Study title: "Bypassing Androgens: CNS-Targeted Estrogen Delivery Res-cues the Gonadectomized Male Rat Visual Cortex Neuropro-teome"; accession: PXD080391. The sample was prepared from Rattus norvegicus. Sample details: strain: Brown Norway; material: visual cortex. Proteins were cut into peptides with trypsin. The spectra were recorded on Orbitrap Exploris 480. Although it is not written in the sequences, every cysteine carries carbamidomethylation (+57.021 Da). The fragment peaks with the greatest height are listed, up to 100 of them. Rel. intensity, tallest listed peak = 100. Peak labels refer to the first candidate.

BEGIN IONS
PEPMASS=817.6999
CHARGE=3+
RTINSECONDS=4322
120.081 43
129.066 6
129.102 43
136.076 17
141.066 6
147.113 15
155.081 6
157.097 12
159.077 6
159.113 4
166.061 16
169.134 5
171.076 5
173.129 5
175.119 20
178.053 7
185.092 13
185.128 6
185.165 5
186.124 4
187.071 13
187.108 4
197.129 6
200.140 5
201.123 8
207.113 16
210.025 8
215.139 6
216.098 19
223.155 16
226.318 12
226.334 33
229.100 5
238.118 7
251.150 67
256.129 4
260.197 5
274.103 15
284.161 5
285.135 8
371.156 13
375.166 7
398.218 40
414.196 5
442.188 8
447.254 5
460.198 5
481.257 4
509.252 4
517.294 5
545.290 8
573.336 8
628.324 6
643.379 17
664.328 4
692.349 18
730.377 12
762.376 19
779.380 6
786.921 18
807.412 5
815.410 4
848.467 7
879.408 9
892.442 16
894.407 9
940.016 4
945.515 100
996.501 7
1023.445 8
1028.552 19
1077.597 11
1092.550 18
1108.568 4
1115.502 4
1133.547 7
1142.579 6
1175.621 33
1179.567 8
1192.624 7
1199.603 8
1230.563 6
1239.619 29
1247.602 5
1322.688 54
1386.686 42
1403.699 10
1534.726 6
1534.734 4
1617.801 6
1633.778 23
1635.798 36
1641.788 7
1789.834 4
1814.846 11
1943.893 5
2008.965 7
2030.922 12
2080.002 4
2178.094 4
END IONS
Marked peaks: 175.119: y1, 692.349: y5, 892.442: y7, 1142.579: y9, 1199.603: y10, 664.328: y11(2+), 879.408: y15(2+), 1814.846: y16, 1943.893: y17, 2030.922: y18, 187.071: b2, 274.103: b3, 159.077: a2, 120.081: imm(F)
Call: ADSFSEGDDLSQGHLAEPCFLR
Certainty: 90%
PTMs: only the fixed ones
Monoisotopic mass: 2450.0809 Da
Precursor mass error: -1.2 ppm
Share of listed intensity explained: 14%
Backbone bonds with an ion: 12 of 21
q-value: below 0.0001
Protein match: Brain-enriched guanylate kinase-associated protein (Begain, O88881)
Precursor neutral mass: 2450.078 Da